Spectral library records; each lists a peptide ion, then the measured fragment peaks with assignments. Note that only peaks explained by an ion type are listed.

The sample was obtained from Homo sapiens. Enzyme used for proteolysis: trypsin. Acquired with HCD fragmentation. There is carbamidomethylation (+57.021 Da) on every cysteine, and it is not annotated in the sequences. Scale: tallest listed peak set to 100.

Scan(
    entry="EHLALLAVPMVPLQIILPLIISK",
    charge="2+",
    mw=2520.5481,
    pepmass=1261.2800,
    moz=[129.103, 130.087, 147.113, 171.113, 173.129, 183.149, 197.129, 201.124, 211.144, 227.176, 242.150, 249.098, 251.150, 267.108, 298.213, 324.228, 339.204, 362.184, 380.194, 433.220, 451.231, 452.288, 546.307, 564.316, 565.373, 649.405, 659.387, 666.363, 670.452, 677.400, 678.455, 720.441, 730.423, 748.438, 783.534, 819.509, 847.505, 1675.065],
    I=[19, 10, 15, 5, 9, 5, 12, 10, 12, 5, 11, 9, 5, 20, 5, 9, 15, 8, 28, 15, 31, 15, 22, 53, 12, 8, 11, 9, 35, 58, 13, 5, 10, 100, 13, 13, 88, 81],
    assignment=["y1-H2O", "y1-NH3", "y1", "int AV", "int IS-CO", "int PL-CO", "int VP", "int IS", "int PL", "int LL", "int LQ", "b2-H2O", "int HL", "b2", "int LAL", "int ILP", "int PLQ", "b3-H2O", "b3", "b4-H2O", "b4", "int PLQI", "b5-H2O", "b5", "int PLQII", "a6", "b6-H2O", "int PMVPLQ", "y6", "b6", "int PLQIIL", "a7", "b7-H2O", "b7", "y7", "a8", "b8", "y15"]
)
Confidence: secure